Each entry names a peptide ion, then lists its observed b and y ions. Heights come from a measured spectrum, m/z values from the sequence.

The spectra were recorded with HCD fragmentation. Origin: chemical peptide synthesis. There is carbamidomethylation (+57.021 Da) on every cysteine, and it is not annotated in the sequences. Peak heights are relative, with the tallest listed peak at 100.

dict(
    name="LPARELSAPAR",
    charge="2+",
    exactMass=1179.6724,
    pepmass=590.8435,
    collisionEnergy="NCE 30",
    mz_values=[175.119,211.144,343.209,438.282,485.775,501.278,534.301,567.325,614.362,743.405,838.478,1006.568],
    intensity_values=[100,5,10,20,10,9,25,10,28,33,74,54],
    assignment=["y1","b2","y3","b4","y9++","y5","y10++","b5","y6","y7","b8","b10"]
)

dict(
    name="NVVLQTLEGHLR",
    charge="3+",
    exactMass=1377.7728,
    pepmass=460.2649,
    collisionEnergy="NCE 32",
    mz_values=[175.119,213.135,214.119,241.645,288.203,306.167,313.187,362.709,413.233,425.262,426.271,477.262,482.283,533.804,583.338,611.326,655.377,724.410,825.458,953.516,954.525,1066.600],
    intensity_values=[18,2,52,4,12,4,15,6,9,10,3,11,66,16,5,77,1,48,100,41,19,5],
    assignment=["y1","y3++","b2","y4++","y2","y5++","b3","y6++","y7++","y3","b4","y8++","y4","y9++","y10++","y5","b6","y6","y7","y8","b9","y9"]
)

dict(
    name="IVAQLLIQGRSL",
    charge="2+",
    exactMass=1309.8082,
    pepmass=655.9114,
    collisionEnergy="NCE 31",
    mz_values=[132.102,213.160,219.134,284.197,337.203,375.235,412.255,432.257,450.287,514.317,525.340,546.848,549.835,560.315,638.424,673.399,751.508,786.483,899.567,1027.626,1092.689,1098.663,1197.731],
    intensity_values=[2,74,4,17,1,5,35,47,2,2,28,1,1,66,13,96,2,100,65,28,2,81,8],
    assignment=["y1","b2","y2","b3","y6++","y3","b4","y4","y8++","y9++","b5","b10++","y10++","y5","b6","y6","b7","y7","y8","y9","b10","y10","y11"]
)

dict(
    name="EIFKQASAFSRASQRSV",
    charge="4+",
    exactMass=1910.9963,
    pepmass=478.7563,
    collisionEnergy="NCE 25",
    mz_values=[118.086,243.134,346.521,370.200,399.211,402.228,445.744,446.238,508.274,519.278,554.797,557.297,576.310,594.992,598.313,633.831,697.860],
    intensity_values=[6,3,9,2,2,1,27,13,22,100,75,51,2,3,57,12,16],
    assignment=["y1","b2","y9+++","y10+++","y11+++","y7++","y8++","b12+++","y14+++","y9++","y10++","y15+++","y5","y16+++","y11++","y12++","y13++"]
)

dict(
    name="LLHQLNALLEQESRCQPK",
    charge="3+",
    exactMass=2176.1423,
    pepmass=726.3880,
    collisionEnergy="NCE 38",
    mz_values=[147.113,227.175,244.166,364.234,388.198,492.293,581.269,605.377,637.812,688.356,729.872,775.388,786.894,790.457,843.436,903.541,907.465,967.499,1032.489,1161.532,1274.616],
    intensity_values=[37,7,100,63,6,25,8,6,7,9,5,41,6,41,25,18,23,8,45,56,44],
    assignment=["y1","b2","y2","b3","y6++","b4","y9++","b5","y10++","y5","y12++","y6","y13++","b7","y14++","b8","y15++","b16++","y8","y9","y10"]
)

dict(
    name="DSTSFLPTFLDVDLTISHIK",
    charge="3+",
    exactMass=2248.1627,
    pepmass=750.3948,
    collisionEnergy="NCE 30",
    mz_values=[147.113,203.066,260.197,304.114,391.146,397.256,484.288,597.372,627.359,698.420,700.893,751.417,799.943,811.504,856.485,926.531,930.019,973.535,1025.599,1140.626,1253.710,1400.778,1501.826,1598.879],
    intensity_values=[6,10,6,1,2,7,16,11,2,17,8,7,100,16,29,35,2,2,15,35,19,11,4,11],
    assignment=["y1","b2","y2","b3","b4","y3","y4","y5","y11++","y6","y12++","y13++","y14++","y7","y15++","y8","y16++","y17++","y9","y10","y11","y12","y13","y14"]
)

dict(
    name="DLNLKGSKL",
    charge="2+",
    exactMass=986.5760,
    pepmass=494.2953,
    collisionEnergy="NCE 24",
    mz_values=[132.102,229.118,260.197,343.161,347.229,380.240,404.250,428.748,436.782,456.245,532.345,584.340,641.362,645.429,728.394,759.472,856.489],
    intensity_values=[31,81,12,66,5,75,48,50,100,29,58,4,4,39,24,89,29],
    assignment=["y1","b2","y2","b3","y3","y7++","y4","b8++","y8++","b4","y5","b5","b6","y6","b7","y7","b8"]
)

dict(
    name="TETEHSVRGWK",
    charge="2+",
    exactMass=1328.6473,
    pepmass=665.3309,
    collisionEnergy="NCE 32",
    mz_values=[147.113,231.098,332.145,333.192,390.214,435.241,461.188,499.239,499.762,546.315,550.286,592.278,598.247,614.807,645.383,685.279,732.415,869.474,940.448,997.470,998.517,1099.564,1183.549],
    intensity_values=[22,74,17,6,10,47,4,6,15,13,100,28,13,19,13,9,79,71,10,4,28,40,12],
    assignment=["y1","b2","b3","y2","y3","y7++","b4","b9++","y8++","y4","y9++","b10++","b5","y10++","y5","b6","y6","y7","b8","b9","y8","y9","b10"]
)

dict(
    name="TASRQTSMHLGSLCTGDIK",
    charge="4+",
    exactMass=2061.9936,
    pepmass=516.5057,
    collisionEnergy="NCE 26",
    mz_values=[147.113,173.092,260.197,267.150,347.165,419.872,432.245,500.735,510.910,533.293,557.277,585.788,629.304,630.977,654.656,666.326,685.846,693.324,765.861,806.408,950.461],
    intensity_values=[16,20,54,8,11,3,30,18,10,100,17,16,92,69,27,5,48,42,16,4,10],
    assignment=["y1","b2","y2","y5++","y6++","b12+++","y4","b9++","b14+++","y5","b10++","b11++","b12++","y17+++","y18+++","y12++","b13++","y6","b14++","y7","y9"]
)

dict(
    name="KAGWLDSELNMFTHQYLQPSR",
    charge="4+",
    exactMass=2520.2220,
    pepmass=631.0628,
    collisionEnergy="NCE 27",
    mz_values=[175.119,180.106,262.151,336.179,359.204,379.695,443.240,444.217,487.262,500.759,514.767,556.324,557.780,565.291,600.346,623.300,638.825,671.351,704.346,758.383,761.367,763.410,817.909,879.917,882.430,887.426,891.468,925.946,961.449,983.460,1000.510,1017.991,1114.553],
    intensity_values=[11,3,2,2,57,3,7,5,31,5,16,12,4,19,11,10,51,18,52,13,100,10,34,9,5,49,9,6,11,5,11,5,8],
    assignment=["y1","y3++","y2","b6++","y3","b7++","b4","b8++","y4","b9++","y8++","b5","b10++","y9++","y5","b11++","y10++","b6","y11++","b7","y12++","y6","y13++","b15++","y14++","b8","y7","y15++","b16++","y16++","b9","b17++","b10"]
)

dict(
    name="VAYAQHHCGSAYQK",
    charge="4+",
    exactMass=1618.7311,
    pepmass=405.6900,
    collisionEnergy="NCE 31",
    mz_values=[147.113,171.113,219.621,275.171,334.176,363.163,404.198,405.213,407.182,429.528,438.235,449.196,475.711,483.882,484.214,507.561,509.272,512.725,544.241,556.241,591.759,596.304,608.270,643.788,653.325,725.320,813.356,950.415,1087.474],
    intensity_values=[28,15,1,12,3,4,1,12,3,13,18,2,14,28,20,18,12,5,39,5,6,7,8,100,13,22,19,20,5],
    assignment=["y1","b2","y3++","y2","b3","y9+++","b7++","b4","y7++","y11+++","y3","b12+++","y8++","y12+++","b8++","y13+++","y4","b9++","y9++","b10++","b11++","y5","y10++","y11++","y6","y12++","y7","y8","y9"]
)

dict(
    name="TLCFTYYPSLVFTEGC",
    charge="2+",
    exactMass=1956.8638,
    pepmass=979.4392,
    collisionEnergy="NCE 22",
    mz_values=[179.048,236.070,365.113,375.170,466.160,522.238,613.229,623.286,712.297,786.349,949.412,1009.466,1172.529,1246.581,1335.593,1345.650,1593.766],
    intensity_values=[15,22,9,4,18,3,36,2,15,15,31,100,39,3,2,14,3],
    assignment=["y1","y2","y3","b3","y4","b4","y5","b5","y6","b6","b7","y9","y10","b10","y11","b11","b13"]
)

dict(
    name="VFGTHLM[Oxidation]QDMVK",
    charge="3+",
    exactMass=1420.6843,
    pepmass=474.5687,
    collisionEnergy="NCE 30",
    mz_values=[147.113,246.181,509.246,559.770,588.281,655.356,661.815,767.343,880.427],
    intensity_values=[94,9,53,10,73,10,100,41,28],
    assignment=["y1","y2","y8++","y9++","y10++","b6","y11++","y6","y7"]
)

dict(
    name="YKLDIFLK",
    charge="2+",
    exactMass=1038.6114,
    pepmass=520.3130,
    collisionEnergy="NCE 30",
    mz_values=[147.113,260.197,292.166,405.250,407.265,438.781,633.361,635.376,748.460,780.429,876.555,893.513],
    intensity_values=[15,11,20,7,9,30,3,19,100,6,13,4],
    assignment=["y1","y2","b2","b3","y3","y7++","b5","y5","y6","b6","y7","b7"]
)